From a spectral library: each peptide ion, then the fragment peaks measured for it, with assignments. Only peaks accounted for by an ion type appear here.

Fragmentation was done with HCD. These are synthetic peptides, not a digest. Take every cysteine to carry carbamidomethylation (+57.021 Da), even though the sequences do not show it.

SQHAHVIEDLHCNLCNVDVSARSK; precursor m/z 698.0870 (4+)
110.071 = 100 "H immonium", 129.102 = 37 "y1-H2O", 133.043 = 34 "C(cam) immonium", 147.113 = 10 "y1", 169.096 = 9 "internal VS-H2O", 181.107 = 8 "internal HA-CO", 187.108 = 28 "internal VS", 209.104 = 27 "internal HA"
216.098 = 10 "b2", 237.135 = 10 "internal HV", 251.151 = 12 "internal LH", 275.081 = 22 "internal CN", 330.663 = 11 "b6^2", 335.144 = 14 "b3-H2O", 353.155 = 35 "b3", 373.219 = 10 "y3-NH3"
388.164 = 13 "internal CNL", 424.194 = 27 "b4", 461.283 = 17 "y4", 509.241 = 14 "b9^2", 514.568 = 9 "b13^3", 514.900 = 10 "b13^3 13C", 525.223 = 14 "internal LHCN", 531.286 = 13 "y5-NH3"
533.257 = 20 "a5", 548.315 = 83 "y5", 561.252 = 39 "b5", 630.358 = 11 "y6-NH3", 632.322 = 11 "a6", 634.315 = 36 "b11^2", 647.384 = 69 "y6", 660.322 = 37 "b6"
714.336 = 12 "b12^2", 744.399 = 9 "y7-H2O", 745.393 = 12 "y7-NH3", 762.412 = 87 "y7", 771.350 = 27 "b13^2", 773.402 = 14 "b7", 827.893 = 13 "b14^2", 861.484 = 13 "y8"
975.521 = 9 "y9", 1017.483 = 22 "b9", 1130.551 = 19 "b10"
P(correct): 0.99